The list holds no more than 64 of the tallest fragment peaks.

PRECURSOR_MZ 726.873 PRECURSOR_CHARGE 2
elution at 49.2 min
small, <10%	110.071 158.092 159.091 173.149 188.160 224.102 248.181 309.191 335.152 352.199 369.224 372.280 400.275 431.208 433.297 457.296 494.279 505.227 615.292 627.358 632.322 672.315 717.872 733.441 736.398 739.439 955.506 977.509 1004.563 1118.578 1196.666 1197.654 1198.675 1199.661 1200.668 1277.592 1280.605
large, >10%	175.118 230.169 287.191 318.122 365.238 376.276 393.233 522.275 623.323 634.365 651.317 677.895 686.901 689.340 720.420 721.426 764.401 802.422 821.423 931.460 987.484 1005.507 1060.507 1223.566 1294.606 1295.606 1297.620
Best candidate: (+229.16)-YEEIGPSIC(+57.02)R
Confidence: 99%
Neutral mass: 1451.731 Da
Termini: one end was not made by the enzyme
Residues whose order the peaks leave open: P6-S7
Matched peaks: 158.092 is y1-NH3 | 175.118 is y1 | 230.169 is whole tag | 318.122 is y2-NH3 | 335.152 is y2 | 365.238 is a1 | 393.233 is b1 | 431.208 is y3-NH3 | 494.279 is a2 | 522.275 is b2 | 615.292 is y5-NH3 | 623.323 is a3 | 632.322 is y5 | 651.317 is b3 | 672.315 is y6-NH3 | 689.340 is y6 | 764.401 is b4 | 802.422 is y7 | 821.423 is b5 | 931.460 is y8 | 977.509 is a7 | 1005.507 is b7 | 1060.507 is y9

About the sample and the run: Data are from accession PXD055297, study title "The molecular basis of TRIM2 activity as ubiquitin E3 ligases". Organisms in this study: Homo sapiens and Mus musculus. Sample conditions: method: TMT isobaric labelling, high pH reversed-phase fractionation, nanoLC-MS/MS DDA; fraction: fraction 7. Protein digestion was performed with trypsin. Fragmentation | HCD.